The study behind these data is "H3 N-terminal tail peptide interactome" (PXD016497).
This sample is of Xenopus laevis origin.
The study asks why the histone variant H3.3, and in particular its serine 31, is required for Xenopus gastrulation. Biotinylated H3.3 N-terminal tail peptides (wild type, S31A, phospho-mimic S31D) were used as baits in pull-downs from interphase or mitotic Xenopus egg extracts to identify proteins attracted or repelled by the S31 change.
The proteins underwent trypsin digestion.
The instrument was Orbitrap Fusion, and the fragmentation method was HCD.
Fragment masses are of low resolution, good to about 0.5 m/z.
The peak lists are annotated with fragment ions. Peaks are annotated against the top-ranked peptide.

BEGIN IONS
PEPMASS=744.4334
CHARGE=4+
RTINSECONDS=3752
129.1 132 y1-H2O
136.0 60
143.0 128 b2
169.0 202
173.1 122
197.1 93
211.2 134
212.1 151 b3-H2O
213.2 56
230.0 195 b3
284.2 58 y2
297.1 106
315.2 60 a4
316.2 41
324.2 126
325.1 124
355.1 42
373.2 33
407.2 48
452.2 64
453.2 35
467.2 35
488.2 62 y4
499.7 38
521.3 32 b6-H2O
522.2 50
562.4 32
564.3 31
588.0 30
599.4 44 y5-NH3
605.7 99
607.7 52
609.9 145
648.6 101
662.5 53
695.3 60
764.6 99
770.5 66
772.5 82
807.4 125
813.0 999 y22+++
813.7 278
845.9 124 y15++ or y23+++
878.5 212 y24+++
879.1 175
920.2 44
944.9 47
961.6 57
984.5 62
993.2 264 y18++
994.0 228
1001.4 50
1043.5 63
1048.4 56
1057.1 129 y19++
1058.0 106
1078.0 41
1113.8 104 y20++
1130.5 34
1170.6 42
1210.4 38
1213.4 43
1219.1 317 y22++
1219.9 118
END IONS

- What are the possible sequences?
  AASIPVPLIKPVVFTGKDVTEPVKGFHK
Est. probability: 99%